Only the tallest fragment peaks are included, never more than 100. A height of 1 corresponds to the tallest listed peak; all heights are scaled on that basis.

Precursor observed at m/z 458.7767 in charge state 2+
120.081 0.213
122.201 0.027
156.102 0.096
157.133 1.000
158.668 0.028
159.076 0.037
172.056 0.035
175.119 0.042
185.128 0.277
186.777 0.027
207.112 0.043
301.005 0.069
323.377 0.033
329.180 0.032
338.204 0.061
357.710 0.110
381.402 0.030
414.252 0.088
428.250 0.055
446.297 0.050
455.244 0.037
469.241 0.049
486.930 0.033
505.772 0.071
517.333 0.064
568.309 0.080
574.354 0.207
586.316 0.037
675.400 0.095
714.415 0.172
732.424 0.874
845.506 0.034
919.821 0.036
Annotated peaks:
m/z 446.297: y3
m/z 517.333: y4
m/z 574.354: y5
m/z 675.400: y6
m/z 338.204: y6(2+)
m/z 732.424: y7
m/z 845.506: y8
m/z 185.128: b2
m/z 714.415: y7-18
m/z 357.710: y7-18(2+)
m/z 414.252: y8-18(2+)
m/z 157.133: a2
m/z 159.076: int. GT
m/z 329.180: int. LGTG
Peptide call: ALGTGAKVK(lac)
Est. probability: 50%
Alternative assignments: ALGTGAK(lac)VK [40%]
Localization is not certain.
Protein match: Cytochrome b-c1 complex subunit 2, mitochondrial (LOC113211548, A0A6J1SWX1); Observed mass: 915.539 Da

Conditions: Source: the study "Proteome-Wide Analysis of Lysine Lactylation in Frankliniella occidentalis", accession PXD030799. Organism(s): Frankliniella sp. BIOUG14947-G11. Survey of lysine lactylation across the proteome of the western flower thrips, a vector of plant viruses. Whole thrips proteins were digested and lactylated peptides were enriched with an anti-lactyllysine antibody; there are no experimental groups. Sample conditions: material: whole insect; extract: anti-lactyllysine immunoaffinity enrichment. The digesting enzyme was trypsin. The mass spectrometer used was Q Exactive HF, with HCD as the fragmentation method.